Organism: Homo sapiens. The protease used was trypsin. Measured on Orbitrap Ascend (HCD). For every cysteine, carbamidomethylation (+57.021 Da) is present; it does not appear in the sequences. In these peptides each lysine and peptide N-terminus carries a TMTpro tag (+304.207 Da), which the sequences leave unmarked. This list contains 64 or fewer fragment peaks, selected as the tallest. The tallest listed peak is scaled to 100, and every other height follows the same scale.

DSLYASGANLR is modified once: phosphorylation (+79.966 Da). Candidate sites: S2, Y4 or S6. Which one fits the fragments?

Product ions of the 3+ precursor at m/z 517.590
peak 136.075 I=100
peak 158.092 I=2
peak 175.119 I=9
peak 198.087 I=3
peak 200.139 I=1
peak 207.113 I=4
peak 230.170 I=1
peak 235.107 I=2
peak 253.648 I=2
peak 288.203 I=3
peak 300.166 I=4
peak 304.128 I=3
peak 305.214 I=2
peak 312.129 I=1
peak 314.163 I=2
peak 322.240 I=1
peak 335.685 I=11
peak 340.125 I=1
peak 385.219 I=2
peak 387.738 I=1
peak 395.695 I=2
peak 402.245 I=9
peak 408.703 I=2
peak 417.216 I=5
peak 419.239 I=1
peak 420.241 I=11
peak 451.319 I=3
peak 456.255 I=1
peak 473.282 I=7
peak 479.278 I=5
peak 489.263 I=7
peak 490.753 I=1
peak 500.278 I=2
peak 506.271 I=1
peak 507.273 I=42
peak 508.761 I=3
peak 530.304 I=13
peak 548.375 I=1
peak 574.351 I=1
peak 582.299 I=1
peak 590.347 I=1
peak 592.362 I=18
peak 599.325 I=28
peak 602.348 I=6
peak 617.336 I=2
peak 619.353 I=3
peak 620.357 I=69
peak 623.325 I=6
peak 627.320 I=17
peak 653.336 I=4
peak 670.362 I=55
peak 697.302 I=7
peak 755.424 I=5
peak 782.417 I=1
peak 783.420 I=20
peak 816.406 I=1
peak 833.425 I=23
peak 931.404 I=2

Agreement with y6 at 697.302 and b4 at 783.420 is found for S6 but not for Y4. Agreement with b2 at 507.273, b3 at 620.357 and b4 at 783.420 is found for S6 but not for S2. Assigned site S6: DSLYAS(+79.97)GANLR.

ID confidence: 99%
Peak assignments:
ion	m/z
immonium Y	136.08
b3	620.36
y7-98	670.36
b2	507.27
y6-98	599.33
y8-98	833.43
b4	783.42
a3	592.36
y5	530.30
b1	420.24
y7-98^2	335.69
y3	402.25
y1	175.12
b2-18	489.26
y6	697.30
y4	473.28
b3-18	602.35
a4	755.42
y8-98^2	417.22
a2	479.28
y6-98^2	300.17
int YA-28	207.11
y2	288.20
cleaved tag	305.21
y1-17	158.09
y8	931.40
y3-17	385.22
int YA	235.11
y4-17	456.26